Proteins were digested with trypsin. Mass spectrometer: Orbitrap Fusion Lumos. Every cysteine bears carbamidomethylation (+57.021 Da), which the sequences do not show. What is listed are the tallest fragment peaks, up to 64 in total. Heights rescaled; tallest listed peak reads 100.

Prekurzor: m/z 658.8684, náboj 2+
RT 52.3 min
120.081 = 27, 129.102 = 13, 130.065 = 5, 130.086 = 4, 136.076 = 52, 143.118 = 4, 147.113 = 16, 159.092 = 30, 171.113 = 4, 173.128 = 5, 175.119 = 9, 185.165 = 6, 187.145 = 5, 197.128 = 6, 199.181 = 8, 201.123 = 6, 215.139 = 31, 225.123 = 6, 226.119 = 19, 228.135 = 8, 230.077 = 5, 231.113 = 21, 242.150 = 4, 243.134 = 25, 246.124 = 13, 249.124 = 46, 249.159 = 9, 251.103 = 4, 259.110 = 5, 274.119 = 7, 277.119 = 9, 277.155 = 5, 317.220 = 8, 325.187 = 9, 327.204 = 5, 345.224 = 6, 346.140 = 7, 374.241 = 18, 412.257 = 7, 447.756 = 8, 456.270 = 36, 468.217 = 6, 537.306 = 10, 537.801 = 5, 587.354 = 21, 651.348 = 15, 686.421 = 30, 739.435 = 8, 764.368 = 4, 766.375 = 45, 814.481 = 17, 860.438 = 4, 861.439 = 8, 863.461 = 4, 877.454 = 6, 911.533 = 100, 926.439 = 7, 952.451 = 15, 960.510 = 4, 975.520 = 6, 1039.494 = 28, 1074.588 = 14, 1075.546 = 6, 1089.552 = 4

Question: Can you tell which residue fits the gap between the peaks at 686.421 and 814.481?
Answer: The gap equals 128.060 and corresponds to glutamine (Q), which has a residue mass of 128.059.

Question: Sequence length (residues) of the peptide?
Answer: Residues: 11.

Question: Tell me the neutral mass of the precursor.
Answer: 1315.722 Da, where the mass equals 2 times (m/z − 1.00728).

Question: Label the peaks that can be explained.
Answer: 911.533 -> y_8 | 136.076 -> immonium Y | 456.270 -> y_8(2+) | 215.139 -> a_2 | 686.421 -> y_6 | 243.134 -> b_2 | 587.354 -> y_5 | 226.119 -> int. PQ | 814.481 -> y_7 | 1074.588 -> y_9 | 325.187 -> int. PQV | 249.159 -> int. LY-CO | 175.119 -> y_1 | 447.756 -> y_8-NH3(2+) | 228.135 -> int. QV | 345.224 -> y_3 | 225.123 -> b_2-H2O | 537.801 -> y_9(2+) | 277.155 -> int. LY | 171.113 -> int. VA | 143.118 -> int. VA-CO

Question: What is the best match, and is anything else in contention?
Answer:
* ELYPQVLEVAR - firm

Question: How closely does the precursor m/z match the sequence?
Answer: Calculated m/z: 658.8641; error: +6.6 ppm.

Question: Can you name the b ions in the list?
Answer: b2.